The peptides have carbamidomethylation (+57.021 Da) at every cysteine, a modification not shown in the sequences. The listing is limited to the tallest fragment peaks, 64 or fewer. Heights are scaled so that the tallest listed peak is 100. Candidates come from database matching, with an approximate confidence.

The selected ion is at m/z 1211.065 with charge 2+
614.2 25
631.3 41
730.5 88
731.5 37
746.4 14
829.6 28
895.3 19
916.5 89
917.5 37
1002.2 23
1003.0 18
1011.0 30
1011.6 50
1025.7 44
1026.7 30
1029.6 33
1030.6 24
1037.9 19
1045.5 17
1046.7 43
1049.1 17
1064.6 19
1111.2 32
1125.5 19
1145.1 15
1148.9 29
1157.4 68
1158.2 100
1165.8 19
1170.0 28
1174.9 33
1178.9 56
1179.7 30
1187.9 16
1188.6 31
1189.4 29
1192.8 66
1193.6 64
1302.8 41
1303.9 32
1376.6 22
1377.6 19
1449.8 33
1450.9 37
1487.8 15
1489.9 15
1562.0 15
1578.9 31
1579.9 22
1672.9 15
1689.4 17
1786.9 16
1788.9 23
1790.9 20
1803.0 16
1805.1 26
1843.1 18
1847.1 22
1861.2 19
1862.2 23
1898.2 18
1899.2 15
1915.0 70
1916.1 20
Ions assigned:
631.3	y5+
829.6	y7+
916.5	y8+
1029.6	y9+
1187.9	y11+
1302.8	y12+
1449.8	y13+
1578.9	y14+
1805.1	y16+
1011.6	y18++
1790.9	b17+
1786.9	y16-H2O+
730.5	y6+ or b7+
917.5	y8+ isotope
1030.6	y9+ isotope
1303.9	y12+ isotope
1450.9	y13+ isotope
1579.9	y14+ isotope
Proposed peptide: AQEACGP(ox)LEM(ox)DSALSVVQNLEK (0.65)

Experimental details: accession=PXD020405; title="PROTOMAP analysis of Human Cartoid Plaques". Sample source (organism): Homo sapiens. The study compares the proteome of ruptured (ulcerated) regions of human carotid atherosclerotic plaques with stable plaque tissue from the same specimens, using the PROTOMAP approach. 100 µg protein extract separated on 10% SDS-PAGE; each lane cut into 22 bands, in-gel trypsin digestion; label-free LC-MS/MS on LTQ or LTQ Orbitrap Velos. Sample details: material: carotid atherosclerotic plaque tissue; clinical group: carotid atherosclerosis; method: SDS-PAGE in-gel tryptic digest, label-free LC-MS/MS; fraction: gel band 1. Digested with trypsin. Tandem mass spectra were obtained by CID. Fragment m/z values are accurate only to about 0.5.